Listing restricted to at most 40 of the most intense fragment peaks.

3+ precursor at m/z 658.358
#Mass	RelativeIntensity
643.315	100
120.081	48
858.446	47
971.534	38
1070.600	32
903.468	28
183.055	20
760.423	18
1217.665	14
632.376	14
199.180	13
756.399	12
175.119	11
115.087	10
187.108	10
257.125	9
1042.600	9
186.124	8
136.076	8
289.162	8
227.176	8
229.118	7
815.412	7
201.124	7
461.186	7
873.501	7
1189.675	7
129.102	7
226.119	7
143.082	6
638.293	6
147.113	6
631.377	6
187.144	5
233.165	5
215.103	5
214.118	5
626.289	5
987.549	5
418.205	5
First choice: RPVW[Trp->Kynurenin]VTDLVFLPQEGGR, probability 80% or other, probability 20%
Precursor neutral mass: 1972.052 Da
Interpreted peaks: imm. F 120.081, y(1) 175.119, int(VT) 201.124, int(PQ) 226.119, int(DL) 229.118, y(3) 289.162, y(4) 418.205, y(6)-NH3 626.289, y(6) 643.315, y(7) 756.399, b(7) 858.446, y(8) 903.468, b(8) 971.534, a(9) 1042.600, b(9) 1070.600, a(10) 1189.675, b(10) 1217.665

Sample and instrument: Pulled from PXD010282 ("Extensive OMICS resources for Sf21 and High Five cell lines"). Organisms in this study: Spodoptera frugiperda and Trichoplusia ni. Conditions of this sample: strain: Sf21; material: cells; extract: tryptic peptides, high pH reversed-phase prefractionated; method: MaxQuant Andromeda peak list, HCD FTMS. Proteins were proteolysed with trypsin. The peak lists were processed by MaxQuant, which moves fragments of known charge to their 1+ m/z.